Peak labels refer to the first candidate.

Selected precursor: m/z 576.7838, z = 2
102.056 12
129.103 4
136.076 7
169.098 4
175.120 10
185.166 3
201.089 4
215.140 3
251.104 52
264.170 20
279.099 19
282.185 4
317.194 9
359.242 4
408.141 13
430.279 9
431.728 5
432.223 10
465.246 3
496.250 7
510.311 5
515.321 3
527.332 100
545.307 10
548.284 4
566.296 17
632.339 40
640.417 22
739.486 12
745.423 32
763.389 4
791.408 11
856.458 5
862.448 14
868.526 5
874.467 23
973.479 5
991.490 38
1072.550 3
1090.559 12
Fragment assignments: 175.12 [y1 +R], 317.19 [y3 +AA], 432.22 [y4 +D], 545.31 [y5 +L], 632.34 [y6 +S], 745.42 [y7 +L], 874.47 [y8 +E], 279.10 [b2 +DY], 408.14 [b3 +E], 856.46 [y8-18], 251.10 [a2], 102.06 [E immonium], 136.08 [Y immonium]
Leading candidate: DYELSLDAAR
Assignment confidence: near certain
Mods: none
Molecular formula: C49H77N13O19
Monoisotopic mass: 1151.5459 Da
Precursor mass error: +6.2 ppm
Intensity explained: 43%
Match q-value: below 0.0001
Source protein: ATP synthase subunit b (atpF, A0A4P6HQP9)
Measured neutral mass: 1151.553 Da
Residues whose order the peaks leave open: D1-Y2
Apparently also in the isolation window: VLDHTPGAAEVLPAIAR (3+), giving 359.24 [y3], 430.28 [y4], 465.25 [b4], 527.33 [y5], 566.30 [b5], 640.42 [y6], 739.49 [y7], 791.41 [b8], 862.45 [b9], 868.53 [y8], 991.49 [b10], 1090.56 [b11]

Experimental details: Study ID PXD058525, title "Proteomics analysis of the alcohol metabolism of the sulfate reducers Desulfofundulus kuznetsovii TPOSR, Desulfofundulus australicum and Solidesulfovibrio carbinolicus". Sample details: material: cells; genotype: wild type; treatment: electron donor: methanol; dose: 20 mM; medium: sulfate basal medium with cobalt and vitamin B12; time: mid-exponential phase. Enzyme used for proteolysis: trypsin. The fragmentation method was HCD, and the measurements were made on Orbitrap Exploris 480.